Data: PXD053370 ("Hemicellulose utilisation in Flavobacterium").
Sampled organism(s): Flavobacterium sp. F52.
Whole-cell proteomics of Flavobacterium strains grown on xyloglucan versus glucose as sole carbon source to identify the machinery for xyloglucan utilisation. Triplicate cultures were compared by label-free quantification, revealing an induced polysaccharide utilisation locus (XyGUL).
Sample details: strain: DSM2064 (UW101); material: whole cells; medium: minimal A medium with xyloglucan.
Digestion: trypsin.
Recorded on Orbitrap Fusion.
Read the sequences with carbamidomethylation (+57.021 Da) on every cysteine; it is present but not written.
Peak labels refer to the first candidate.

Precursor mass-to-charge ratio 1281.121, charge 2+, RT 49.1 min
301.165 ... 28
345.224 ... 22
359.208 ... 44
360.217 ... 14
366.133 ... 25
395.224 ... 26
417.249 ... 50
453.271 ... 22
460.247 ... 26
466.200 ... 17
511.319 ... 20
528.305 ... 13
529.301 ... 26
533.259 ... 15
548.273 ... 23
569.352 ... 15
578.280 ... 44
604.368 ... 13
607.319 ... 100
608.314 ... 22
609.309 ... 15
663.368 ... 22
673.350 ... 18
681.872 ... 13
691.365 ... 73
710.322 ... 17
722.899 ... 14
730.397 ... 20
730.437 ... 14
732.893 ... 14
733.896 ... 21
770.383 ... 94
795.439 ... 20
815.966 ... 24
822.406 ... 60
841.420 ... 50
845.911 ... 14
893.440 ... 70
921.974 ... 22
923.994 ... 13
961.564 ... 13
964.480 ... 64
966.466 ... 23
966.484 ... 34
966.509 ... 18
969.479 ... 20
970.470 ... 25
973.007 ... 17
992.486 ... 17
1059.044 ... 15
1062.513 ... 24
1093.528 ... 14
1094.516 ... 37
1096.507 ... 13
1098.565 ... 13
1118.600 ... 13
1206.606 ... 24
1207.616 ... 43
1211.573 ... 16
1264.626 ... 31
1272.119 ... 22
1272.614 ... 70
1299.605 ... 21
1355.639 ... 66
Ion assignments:
- 345.224: y3
- 460.247: y4
- 607.319: y5
- 770.383: y6
- 841.420: y7
- 969.479: y8
- 1211.573: y11
- 1355.639: y13
- 992.486: y19 2+
- 1098.565: y21 2+
- 366.133: b3
- 578.280: b5
- 691.365: b6
- 822.406: b7
- 893.440: b8
- 964.480: b9
- 1093.528: b10
- 1206.606: b11
- 673.350: b6-H2O
- 663.368: a6
- 1272.119: prec-H2O 2+
- 1272.614: prec-NH3 2+
Shortlist:
1) YSDVLLMAAELGSGNAQAYFDAVR	confident, 99%
Chemical formula: C113H173N29O37S
Intensity explained: 51%
Cleavages seen: 15 of 23
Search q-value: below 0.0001